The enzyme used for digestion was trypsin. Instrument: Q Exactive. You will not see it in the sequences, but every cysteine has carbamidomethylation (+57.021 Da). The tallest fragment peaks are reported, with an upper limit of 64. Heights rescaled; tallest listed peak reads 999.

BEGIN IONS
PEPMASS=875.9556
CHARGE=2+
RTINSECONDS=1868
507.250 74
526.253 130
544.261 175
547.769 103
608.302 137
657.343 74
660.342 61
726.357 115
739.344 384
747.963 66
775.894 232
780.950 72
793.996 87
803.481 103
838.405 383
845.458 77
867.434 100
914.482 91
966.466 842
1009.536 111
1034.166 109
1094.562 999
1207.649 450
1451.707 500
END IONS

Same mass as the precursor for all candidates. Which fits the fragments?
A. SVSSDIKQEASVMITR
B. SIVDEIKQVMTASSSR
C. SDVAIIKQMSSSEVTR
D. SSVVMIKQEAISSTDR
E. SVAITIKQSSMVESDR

The answer is B, SIVDEIKQVMTASSSR.

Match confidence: high, 99%
Explained peaks: y5 507.250; b5-18 526.253; b5 544.261; y6 608.302; b6 657.343; y12-17^2+ 660.342; y13^2+ 726.357; y7 739.344; y14^2+ 775.894; y8 838.405; precursor-17^2+ 867.434; y9 966.466; y10 1094.562; y11 1207.649; y13 1451.707